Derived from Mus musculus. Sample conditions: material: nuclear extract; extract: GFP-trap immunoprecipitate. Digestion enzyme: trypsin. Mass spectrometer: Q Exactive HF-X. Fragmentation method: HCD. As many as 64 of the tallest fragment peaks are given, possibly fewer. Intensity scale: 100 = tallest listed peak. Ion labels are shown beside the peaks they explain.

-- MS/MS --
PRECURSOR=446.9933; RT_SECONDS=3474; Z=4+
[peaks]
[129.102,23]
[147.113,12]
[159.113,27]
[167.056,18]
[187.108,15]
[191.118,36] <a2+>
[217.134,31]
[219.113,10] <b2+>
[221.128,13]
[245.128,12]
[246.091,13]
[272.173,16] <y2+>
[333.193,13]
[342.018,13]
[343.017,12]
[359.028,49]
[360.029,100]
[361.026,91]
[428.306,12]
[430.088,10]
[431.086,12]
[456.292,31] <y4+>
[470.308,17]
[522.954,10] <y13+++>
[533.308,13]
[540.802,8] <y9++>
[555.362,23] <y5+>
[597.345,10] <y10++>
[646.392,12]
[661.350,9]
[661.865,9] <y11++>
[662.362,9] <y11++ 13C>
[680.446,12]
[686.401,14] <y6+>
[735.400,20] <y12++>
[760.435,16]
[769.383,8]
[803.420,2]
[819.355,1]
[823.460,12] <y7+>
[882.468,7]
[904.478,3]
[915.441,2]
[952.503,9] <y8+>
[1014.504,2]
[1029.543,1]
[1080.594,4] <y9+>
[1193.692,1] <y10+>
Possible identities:
* FAPFEIKEHMVLAPR 99%
Modified residues: none; Theoretical neutral mass: 1783.9443 Da; Precursor error: -0.1 ppm; Bonds covered: 11 of 14; From protein: Chromatin assembly factor 1 subunit A (Chaf1a, Q9QWF0); Position in protein: 447-461; Protein's organism: Mus musculus